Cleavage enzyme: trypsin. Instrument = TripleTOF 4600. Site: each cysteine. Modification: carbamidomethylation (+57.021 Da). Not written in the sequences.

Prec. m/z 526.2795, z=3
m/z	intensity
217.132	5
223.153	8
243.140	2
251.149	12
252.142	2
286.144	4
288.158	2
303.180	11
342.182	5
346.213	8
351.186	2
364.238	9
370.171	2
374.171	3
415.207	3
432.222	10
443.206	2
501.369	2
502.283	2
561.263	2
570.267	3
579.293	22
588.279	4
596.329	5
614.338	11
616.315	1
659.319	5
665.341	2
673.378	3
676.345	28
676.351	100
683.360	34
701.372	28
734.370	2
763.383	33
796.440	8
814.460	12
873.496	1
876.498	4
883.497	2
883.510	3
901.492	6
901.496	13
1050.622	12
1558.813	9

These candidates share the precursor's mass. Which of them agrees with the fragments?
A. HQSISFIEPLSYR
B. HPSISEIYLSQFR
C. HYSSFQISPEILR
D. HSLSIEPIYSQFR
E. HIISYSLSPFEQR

The answer is E. Ion matches (b and y): 0 for A, 0 for B, 0 for C, 0 for D and 12 for E.

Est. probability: 99%
Fragment matches:
217.132,b(4)-H2O++
223.153,a(2)+
251.149,b(2)+
288.158,internal-SLS
303.180,y(2)+
342.182,b(6)-H2O++
351.186,b(6)++
364.238,b(3)+
432.222,y(3)+
579.293,y(4)+
596.329,b(5)-H2O+
614.338,b(5)+
659.319,y(5)-NH3+
676.345,y(5)+
683.360,b(6)-H2O+
701.372,b(6)+
763.383,y(6)+
796.440,b(7)-H2O+
814.460,b(7)+
873.496,a(8)+
901.492,b(8)+